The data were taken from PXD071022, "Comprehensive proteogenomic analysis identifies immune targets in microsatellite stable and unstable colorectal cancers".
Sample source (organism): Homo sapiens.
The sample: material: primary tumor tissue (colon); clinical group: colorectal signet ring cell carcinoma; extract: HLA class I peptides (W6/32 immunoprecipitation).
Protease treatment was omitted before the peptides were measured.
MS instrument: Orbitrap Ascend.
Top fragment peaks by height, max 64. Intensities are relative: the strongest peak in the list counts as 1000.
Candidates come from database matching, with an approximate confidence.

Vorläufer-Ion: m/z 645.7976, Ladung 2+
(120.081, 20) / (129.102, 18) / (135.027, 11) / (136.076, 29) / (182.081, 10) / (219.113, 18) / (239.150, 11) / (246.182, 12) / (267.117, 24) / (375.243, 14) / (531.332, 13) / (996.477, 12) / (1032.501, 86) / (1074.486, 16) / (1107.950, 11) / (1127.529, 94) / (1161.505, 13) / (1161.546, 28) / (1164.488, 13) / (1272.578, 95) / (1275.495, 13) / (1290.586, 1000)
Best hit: EEYRNRNFY (90%)
Modified residues: none | Elemental formula: C57H79N17O18 | Error: +1.4 ppm | Explained intensity: 75% | Bonds covered: 3 of 8 | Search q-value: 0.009 | From protein: Unconventional myosin-Ib (MYO1B, O43795) | Position in protein: 70-78 | Neutral mass: 1289.581 Da
Ions assigned: 120.08 is imm F, 136.08 is imm Y, 182.08 is y(1), 1032.50 is y(7), 1161.55 is y(8), 1290.59 is precursor